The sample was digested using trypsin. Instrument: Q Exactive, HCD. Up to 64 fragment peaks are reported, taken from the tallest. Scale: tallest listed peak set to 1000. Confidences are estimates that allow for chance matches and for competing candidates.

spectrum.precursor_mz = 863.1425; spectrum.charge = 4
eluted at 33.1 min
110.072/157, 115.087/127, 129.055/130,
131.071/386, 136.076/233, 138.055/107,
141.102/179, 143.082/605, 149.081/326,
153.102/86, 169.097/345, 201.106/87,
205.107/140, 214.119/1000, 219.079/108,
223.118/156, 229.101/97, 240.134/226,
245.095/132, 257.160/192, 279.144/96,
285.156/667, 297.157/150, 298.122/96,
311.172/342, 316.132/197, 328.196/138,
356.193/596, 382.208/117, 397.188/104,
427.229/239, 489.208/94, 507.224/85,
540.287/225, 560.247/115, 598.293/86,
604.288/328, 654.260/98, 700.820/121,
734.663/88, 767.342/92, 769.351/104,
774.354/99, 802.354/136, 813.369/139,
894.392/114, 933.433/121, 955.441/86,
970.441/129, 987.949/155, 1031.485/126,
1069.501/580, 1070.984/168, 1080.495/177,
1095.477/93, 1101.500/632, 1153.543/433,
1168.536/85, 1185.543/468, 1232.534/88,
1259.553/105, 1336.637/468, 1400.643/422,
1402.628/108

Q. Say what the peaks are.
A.
604.288  y6+
767.342  y7+ +Y
1095.477  y10+ +AEQ
1232.534  y11+ +H
1400.643  y13+ +PA
700.820  y13++
769.351  y14++ +H
894.392  y16++ +YS
1101.500  y20++
734.663  y20+++
1185.543  y22++ +PA
970.441  y27+++
143.082  b2+ +AA
214.119  b3+ +A
285.156  b4+ +A
356.193  b5+ +A
427.229  b6+ +A
598.293  b9+ +GGG
933.433  b12+ +YTA
1080.495  b13+ +M[+15.9949]
540.287  y6-CH4SO+
1031.485  y10-CH4SO+
1336.637  y13-CH4SO+
1069.501  y20-CH4SO++
1153.543  y22-CH4SO++
115.087  a2+
257.160  a4+
328.196  a5+
141.102  int. PA-CO
169.097  int. PA
201.106  int. PM-CO
219.079  int. AM[+15.9949]
229.101  int. PM
245.095  int. M[+15.9949]P
316.132  int. AM[+15.9949]P
397.188  int. PAPM
110.072  imm. H
136.076  imm. Y

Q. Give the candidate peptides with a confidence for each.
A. AAAAAAGGGYTAM[+15.9949]PAPMSVYSHPAHAEQYPGGM[+15.9949]AR 98%

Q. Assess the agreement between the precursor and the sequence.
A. We calculate m/z 863.1420, so the error is +0.6 ppm.

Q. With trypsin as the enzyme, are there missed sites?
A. Missed cleavages: none.

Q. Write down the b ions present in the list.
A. b2, b3, b4, b5, b6, b9, b12 and b13.